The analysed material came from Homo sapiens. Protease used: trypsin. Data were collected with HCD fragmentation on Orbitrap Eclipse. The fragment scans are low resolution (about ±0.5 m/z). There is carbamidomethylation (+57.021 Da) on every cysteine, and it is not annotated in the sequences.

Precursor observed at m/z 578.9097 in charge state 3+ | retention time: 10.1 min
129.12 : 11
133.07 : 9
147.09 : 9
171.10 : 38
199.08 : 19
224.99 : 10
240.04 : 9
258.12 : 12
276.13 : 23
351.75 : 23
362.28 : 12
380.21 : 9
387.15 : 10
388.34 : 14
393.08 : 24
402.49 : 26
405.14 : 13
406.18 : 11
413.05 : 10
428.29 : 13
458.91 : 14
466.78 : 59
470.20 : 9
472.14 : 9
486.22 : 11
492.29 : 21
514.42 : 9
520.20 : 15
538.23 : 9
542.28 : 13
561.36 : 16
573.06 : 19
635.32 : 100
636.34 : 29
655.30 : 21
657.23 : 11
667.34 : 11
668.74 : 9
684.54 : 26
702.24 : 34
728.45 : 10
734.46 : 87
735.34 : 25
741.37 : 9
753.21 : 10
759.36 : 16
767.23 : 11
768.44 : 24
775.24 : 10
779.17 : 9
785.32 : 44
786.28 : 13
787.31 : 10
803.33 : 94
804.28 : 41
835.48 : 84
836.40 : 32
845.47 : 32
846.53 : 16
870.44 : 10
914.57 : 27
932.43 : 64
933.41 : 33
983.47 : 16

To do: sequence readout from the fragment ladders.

Precursor m/z 578.9097, charge 3+, neutral mass 1733.707 Da.

From a start of water plus a proton (19.018), the y ions read from the C-terminal end:
y1 147.09: +128.07 = K/Q
y2 276.13: +129.04 = E
y3 405.14: +129.01 = E
y4 520.20: +115.06 = D
y5 635.32: +115.12 = D
y6 734.46: +99.14 = V
y7 835.48: +101.02 = T
y8 932.43: +96.95 = P
Spacing between the final y ion and MH+: 802.28 = residues left unassigned

b series, N-terminal residue first, counted from a proton (1.007):
b ion 486.22: +485.21 = residues left unassigned
b ion 702.24: +216.02 = a gap consistent with D + T, or E + S
b ion 803.33: +101.09 = T

From these steps alone: [485.21 Da][216.02 Da]TPTVDDEE(K/Q).

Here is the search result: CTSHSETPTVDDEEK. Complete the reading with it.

485.21: C[Carbamidomethyl]TSH, 485.169 by calculation
216.02: SE, 216.075 by calculation
The whole peptide comes to 1733.705 Da, against 1733.707 measured.

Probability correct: 0.99
Fragment assignments: 635.32 y5 | 803.33 b7 | 734.46 y6 | 835.48 y7 | 932.43 y8 | 466.78 y8²⁺ | 804.28 b7+i | 702.24 b6 | 933.41 y8+i | 836.40 y7+i | 636.34 y5+i | 402.49 b7²⁺ | 735.34 y6+i | 351.75 b6²⁺ | 276.13 y2 | 492.29 b9-H2O²⁺ or y13³⁺ | 520.20 y4 | 405.14 y3 | 258.12 y2-H2O | 129.12 y1-H2O | 486.22 b4 | 133.07 a1 | 147.09 y1